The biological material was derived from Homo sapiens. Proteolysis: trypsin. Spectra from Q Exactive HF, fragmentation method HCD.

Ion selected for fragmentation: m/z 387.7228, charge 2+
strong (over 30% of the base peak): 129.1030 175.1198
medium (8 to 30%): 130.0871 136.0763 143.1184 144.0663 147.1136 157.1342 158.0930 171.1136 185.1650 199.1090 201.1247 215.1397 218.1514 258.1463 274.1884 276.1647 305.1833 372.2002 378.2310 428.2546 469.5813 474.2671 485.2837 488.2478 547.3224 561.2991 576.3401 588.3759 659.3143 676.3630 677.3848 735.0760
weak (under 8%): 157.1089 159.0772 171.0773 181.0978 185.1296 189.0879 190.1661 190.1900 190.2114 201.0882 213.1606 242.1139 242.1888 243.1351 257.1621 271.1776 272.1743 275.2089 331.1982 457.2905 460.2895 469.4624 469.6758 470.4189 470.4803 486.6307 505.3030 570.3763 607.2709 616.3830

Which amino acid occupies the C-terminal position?
Lysine [K].

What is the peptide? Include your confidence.
PTASISAK - near certain

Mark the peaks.
y1-H2O (129.10); y1-NH3 (130.09); y1 (147.11); a2 (171.11); b2-H2O (181.10); b2 (199.11); y2-NH3 (201.12); y2 (218.15); y3 (305.18); y5 (505.30); y6 (576.34); y7 (677.38)

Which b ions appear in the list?
b2.

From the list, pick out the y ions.
y1, y2, y3, y5, y6 and y7.